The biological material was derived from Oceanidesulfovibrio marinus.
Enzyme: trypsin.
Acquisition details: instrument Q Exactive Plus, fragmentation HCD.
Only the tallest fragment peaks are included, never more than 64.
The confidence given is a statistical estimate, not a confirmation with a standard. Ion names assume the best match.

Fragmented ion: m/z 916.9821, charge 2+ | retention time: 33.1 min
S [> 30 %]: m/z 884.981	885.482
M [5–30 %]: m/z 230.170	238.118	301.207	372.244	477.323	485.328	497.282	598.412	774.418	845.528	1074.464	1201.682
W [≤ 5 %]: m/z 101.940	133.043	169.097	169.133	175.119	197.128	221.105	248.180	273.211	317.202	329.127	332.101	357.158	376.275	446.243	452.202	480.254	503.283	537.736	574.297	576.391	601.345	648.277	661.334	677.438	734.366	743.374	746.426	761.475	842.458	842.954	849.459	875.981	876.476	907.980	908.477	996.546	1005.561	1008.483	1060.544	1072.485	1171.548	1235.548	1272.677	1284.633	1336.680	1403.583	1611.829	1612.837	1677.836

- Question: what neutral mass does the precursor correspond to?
  Taking the proton mass 1.00728 off the m/z and then multiplying by 2 gives 1831.950 Da.

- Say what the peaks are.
  y1 +R 175.119 | y5 497.282 | y10 1072.485 | y11 +Y 1235.548 | b1 +[+229.1629]-A 301.207 | b2 +A 372.244 | b3 +L 485.328 | b4 +I 598.412 | b5 +Y 761.475 | b10 1336.680 | y5-NH3 480.254 | y10-CH4SO 1008.483 | y11-CH4SO 1171.548 | y12-CH4SO 1284.633 | b10-CH4SO 1272.677 | a1 273.211 | precursor-CH4SO²⁺ 884.981 | precursor-H2O²⁺ 907.980 | tag ion 230.170 | precursor-CH4SO²⁺ M+1 885.482

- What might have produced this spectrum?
  [+229.1629]-AALIYGQM[+15.9949]NEPPGAR
Confidence in the match: 99%

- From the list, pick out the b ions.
  b1, b2, b3, b4, b5 and b10.

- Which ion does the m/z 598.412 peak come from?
  Identity of m/z 598.412: b4 - the first 4 residues (AALI), charge 1+.

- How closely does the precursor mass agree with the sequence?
  The error is +2.3 ppm, given a calculated m/z of 916.9800.

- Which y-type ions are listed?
  y1, y5, y10 and y11.